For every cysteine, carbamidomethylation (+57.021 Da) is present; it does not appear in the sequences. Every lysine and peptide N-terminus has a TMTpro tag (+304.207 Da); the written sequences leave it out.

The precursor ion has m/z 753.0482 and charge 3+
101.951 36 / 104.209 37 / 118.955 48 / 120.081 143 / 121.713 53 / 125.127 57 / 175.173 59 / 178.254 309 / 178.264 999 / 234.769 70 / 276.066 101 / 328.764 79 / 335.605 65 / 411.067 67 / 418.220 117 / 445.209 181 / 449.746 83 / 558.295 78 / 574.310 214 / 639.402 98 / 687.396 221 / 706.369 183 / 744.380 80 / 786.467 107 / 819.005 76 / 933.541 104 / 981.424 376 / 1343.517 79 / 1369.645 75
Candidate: GTNECDIETFVLGVWGR
Certainty: 90%
Runners-up: none in contention
Mods: only the fixed ones
Theoretical neutral mass: 2256.1170 Da
Precursor error: +2.6 ppm
Matched intensity: 35%
Bond coverage: 7 of 16
Species: Mus musculus
Measured neutral mass: 2256.123 Da
Residues the ladder does not order: G1-E4, C5-D6, I7-T9, G13-V14, W15-R17
Matched peaks: 120.081: Imm-F; 418.220: y3; 574.310: y5; 687.396: y6; 706.369: b4; 786.467: y7; 933.541: y8; 981.424: b6

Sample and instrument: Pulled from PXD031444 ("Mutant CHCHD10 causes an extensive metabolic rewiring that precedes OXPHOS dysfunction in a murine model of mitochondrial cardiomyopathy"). The specimen is from Mus musculus. Cleavage enzyme: trypsin. The fragmentation method was HCD, and the measurements were made on Orbitrap Fusion Lumos.